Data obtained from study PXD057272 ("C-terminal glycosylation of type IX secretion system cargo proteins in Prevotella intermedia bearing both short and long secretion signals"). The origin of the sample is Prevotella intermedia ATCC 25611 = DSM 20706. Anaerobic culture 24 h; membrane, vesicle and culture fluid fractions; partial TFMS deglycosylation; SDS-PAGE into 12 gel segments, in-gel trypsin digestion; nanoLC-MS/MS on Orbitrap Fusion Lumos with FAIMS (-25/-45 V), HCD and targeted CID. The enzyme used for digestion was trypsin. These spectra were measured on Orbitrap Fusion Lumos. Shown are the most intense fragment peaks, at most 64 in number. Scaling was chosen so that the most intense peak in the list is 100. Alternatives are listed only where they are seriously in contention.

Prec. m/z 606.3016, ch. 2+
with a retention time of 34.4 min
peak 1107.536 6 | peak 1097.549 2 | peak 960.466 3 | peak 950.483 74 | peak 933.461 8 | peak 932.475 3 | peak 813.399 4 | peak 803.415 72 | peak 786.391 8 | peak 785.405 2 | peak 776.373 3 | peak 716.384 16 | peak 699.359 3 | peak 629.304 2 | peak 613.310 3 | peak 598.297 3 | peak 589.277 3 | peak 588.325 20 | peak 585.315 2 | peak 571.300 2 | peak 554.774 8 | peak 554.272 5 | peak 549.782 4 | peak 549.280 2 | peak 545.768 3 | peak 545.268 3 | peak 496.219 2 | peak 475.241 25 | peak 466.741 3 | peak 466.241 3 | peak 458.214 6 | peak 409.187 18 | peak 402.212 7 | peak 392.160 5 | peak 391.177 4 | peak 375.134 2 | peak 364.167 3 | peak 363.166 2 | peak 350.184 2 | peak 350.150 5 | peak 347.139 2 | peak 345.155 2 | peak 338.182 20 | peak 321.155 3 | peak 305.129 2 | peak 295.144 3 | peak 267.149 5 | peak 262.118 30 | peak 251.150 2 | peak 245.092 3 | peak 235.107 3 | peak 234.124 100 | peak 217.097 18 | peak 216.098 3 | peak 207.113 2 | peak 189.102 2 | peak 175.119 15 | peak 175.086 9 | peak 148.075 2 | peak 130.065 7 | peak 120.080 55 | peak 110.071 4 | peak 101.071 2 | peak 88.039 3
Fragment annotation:
- immonium Q, 101.071
- immonium H, 110.071
- immonium F, 120.080
- y1, 175.119
- int. FS-CO, 207.113
- int. SQ, 216.098
- int. FS-H2O, 217.097
- a2, 234.124
- int. FS, 235.107
- b2-NH3, 245.092
- int. LH, 251.150
- b2, 262.118
- int. FF-CO, 267.149
- int. FF, 295.144
- y2-NH3, 321.155
- y2, 338.182
- int. FSQ-H2O, 345.155
- y5-NH3^2+, 350.184
- int. FSQ, 363.166
- b3-H2O, 391.177
- b3-NH3, 392.160
- y6^2+, 402.212
- b3, 409.187
- y3-NH3, 458.214
- int. SQLH, 466.241
- y7-H2O^2+, 466.741
- y3, 475.241
- b4, 496.219
- y8^2+, 549.280
- y4-NH3, 571.300
- y4, 588.325
- y5-NH3, 699.359
- y5, 716.384
- y6-H2O, 785.405
- y6-NH3, 786.391
- y6, 803.415
- y7-H2O, 932.475
- y7-NH3, 933.461
- y7, 950.483
- y8, 1097.549
Call: NFFSQLHYR
Certainty: firm
Other possibilities: none
Formula: C57H78N16O14
Calculated mass: 1210.5883 Da
Precursor error: +0.3 ppm
Share of listed intensity explained: 87%
Bonds covered: 8 of 8
Measured neutral mass: 1210.589 Da